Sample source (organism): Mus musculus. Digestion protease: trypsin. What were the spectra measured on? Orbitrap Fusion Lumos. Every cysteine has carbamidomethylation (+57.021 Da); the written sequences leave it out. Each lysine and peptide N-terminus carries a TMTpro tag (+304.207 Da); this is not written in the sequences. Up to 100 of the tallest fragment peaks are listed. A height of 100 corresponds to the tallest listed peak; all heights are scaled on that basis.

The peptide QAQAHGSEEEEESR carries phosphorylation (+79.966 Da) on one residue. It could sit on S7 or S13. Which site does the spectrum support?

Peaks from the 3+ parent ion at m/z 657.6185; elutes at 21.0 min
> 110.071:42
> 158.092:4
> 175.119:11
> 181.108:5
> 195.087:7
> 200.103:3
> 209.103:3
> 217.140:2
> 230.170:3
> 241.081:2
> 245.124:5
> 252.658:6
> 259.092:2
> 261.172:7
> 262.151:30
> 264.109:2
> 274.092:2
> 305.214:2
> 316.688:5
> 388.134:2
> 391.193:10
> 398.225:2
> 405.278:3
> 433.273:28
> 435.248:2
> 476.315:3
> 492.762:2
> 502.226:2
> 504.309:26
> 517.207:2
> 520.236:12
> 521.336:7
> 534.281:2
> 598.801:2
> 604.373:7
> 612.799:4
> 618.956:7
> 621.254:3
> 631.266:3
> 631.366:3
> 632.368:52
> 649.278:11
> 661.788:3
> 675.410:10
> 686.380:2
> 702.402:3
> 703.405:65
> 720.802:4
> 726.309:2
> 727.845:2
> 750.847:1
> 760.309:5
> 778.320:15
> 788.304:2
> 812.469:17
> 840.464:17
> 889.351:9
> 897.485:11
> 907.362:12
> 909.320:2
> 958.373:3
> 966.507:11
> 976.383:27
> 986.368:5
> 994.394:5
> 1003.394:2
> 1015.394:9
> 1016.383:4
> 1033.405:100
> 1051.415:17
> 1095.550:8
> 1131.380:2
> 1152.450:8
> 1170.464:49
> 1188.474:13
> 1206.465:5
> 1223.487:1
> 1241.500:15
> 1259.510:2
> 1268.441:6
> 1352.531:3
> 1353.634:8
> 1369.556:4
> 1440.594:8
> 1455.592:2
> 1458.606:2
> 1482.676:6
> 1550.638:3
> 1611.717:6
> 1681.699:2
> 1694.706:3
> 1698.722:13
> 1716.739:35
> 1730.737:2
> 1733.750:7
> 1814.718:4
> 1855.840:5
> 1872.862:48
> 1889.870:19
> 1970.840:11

The modification is located at S7, i.e. QAQAHGS[+79.9663]EEEEESR. Localization to S7 is in line with y2 at 262.151, y6 at 778.320 and y7 at 907.362; localization to S13 is not.

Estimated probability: 99%
Ion assignments: 110.071 is immonium H | 158.092 is y1-17 | 175.119 is y1 | 181.108 is int. AH-28 | 195.087 is int. HG | 200.103 is int. AQ | 209.103 is int. AH | 241.081 is int. EE-18 | 245.124 is y2-17 | 259.092 is int. EE | 262.151 is y2 | 305.214 is intact tag | 388.134 is int. EEE | 391.193 is y3 | 405.278 is a1 | 433.273 is b1 | 476.315 is a2 | 502.226 is y4-18 | 504.309 is b2 | 517.207 is y9-98^2 | 520.236 is y4 | 604.373 is a3 | 612.799 is b9-98^2 | 621.254 is y11-98^2 | 631.266 is y5-18 | 632.368 is b3 | 649.278 is y5 | 661.788 is b9^2 | 675.410 is a4 | 686.380 is b4-17 | 703.405 is b4 | 720.802 is y13-98^2 | 726.309 is b10^2 | 760.309 is y6-18 | 778.320 is y6 | 812.469 is a5 | 840.464 is b5 | 889.351 is y7-18 | 897.485 is b6 | 907.362 is y7 | 966.507 is b7-98 | 976.383 is y8-98 | 1033.405 is y9-98 | 1095.550 is b8-98 | 1131.380 is y9 | 1170.464 is y10-98 | 1241.500 is y11-98 | 1268.441 is y10 | 1353.634 is b10-98 | 1369.556 is y12-98 | 1440.594 is y13-98 | 1482.676 is b11-98 | 1611.717 is b12-98 | 1970.840 is precursor